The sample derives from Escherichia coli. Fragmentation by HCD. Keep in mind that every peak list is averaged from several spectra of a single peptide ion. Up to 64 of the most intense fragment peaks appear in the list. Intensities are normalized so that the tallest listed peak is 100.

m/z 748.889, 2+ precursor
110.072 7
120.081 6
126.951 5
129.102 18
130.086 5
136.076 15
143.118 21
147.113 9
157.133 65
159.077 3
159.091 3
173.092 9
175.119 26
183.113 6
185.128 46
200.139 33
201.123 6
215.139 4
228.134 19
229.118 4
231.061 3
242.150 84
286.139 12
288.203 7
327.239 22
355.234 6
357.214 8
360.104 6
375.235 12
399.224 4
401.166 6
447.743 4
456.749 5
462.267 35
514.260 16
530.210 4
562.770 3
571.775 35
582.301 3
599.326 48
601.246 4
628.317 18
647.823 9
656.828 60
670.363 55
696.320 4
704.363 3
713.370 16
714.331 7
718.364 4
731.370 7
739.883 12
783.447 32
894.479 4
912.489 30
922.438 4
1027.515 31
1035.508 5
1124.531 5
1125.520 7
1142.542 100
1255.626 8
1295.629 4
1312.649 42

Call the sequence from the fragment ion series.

The uncharged mass of the precursor at m/z 748.889 (2+) is 1495.763 Da.

We read the y series from the C-terminus, starting from water plus a proton (19.018):
y1 175.119: +156.101 = R
y2 288.203: +113.084 = L/I
y3 375.235: +87.032 = S
y4 462.267: +87.032 = S
y5 599.326: +137.059 = H
y6 670.363: +71.037 = A
y7 783.447: +113.084 = L/I
y8 912.489: +129.042 = E
y9 1027.515: +115.026 = D
y10 1142.542: +115.027 = possibly D
y11 1255.626: +113.084 = L/I
y12 1312.649: +57.023 = G
Remaining mass between the last y ion and MH+: 184.12 = tentatively A + L/I, order unknown

The b series is read from the N-terminus and starts from a proton (1.007):
b2 185.128: +184.121 = tentatively A + L/I, order unknown
b3 242.150: +57.022 = G
b4 355.234: +113.084 = L/I
b? 714.331: +359.097 = a gap (residues unknown)
b? 1035.508: +321.177 = a gap (residues unknown)

Partial sequence: {184.121}GL{115.027}DELAHSSLR. Read L as L or I.

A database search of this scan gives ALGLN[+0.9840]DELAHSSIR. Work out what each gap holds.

184.121: AL, 184.121 by calculation
115.027: N[+0.9840], 115.027 by calculation
Whole peptide: calculated 1495.763 Da, measured 1495.763.

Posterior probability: 0.99
Fragment matches: y1 175.119 | y2 288.203 | y3 375.235 | y4 462.267 | y5 599.326 | y6 670.363 | y7 783.447 | y8 912.489 | y8²⁺ 456.749 | y9 1027.515 | y9²⁺ 514.260 | y10 1142.542 | y10²⁺ 571.775 | y11 1255.626 | y11²⁺ 628.317 | y12 1312.649 | y12²⁺ 656.828 | y13²⁺ 713.370 | b2 185.128 | b3 242.150 | b4 355.234 | b7 714.331 | b10 1035.508 | y5-NH3 582.301 | y8-H2O 894.479 | y8-H2O²⁺ 447.743 | y10-H2O 1124.531 | y10-NH3 1125.520 | y10-H2O²⁺ 562.770 | y12-NH3 1295.629 | y12-H2O²⁺ 647.823 | y13-H2O²⁺ 704.363 | b7-H2O 696.320 | a2 157.133 | a4 327.239 | prec-H2O²⁺ 739.883 | int(SI-H2O) 183.113 | int(SI) 201.123 | int(LN[+0.9840]) 229.118 | int(N[+0.9840]D) 231.061 | int(GLN[+0.9840]) 286.139 | int(N[+0.9840]DE) 360.104 | int(LGLN[+0.9840]) 399.224 | int(GLN[+0.9840]D) 401.166 | immonium H 110.072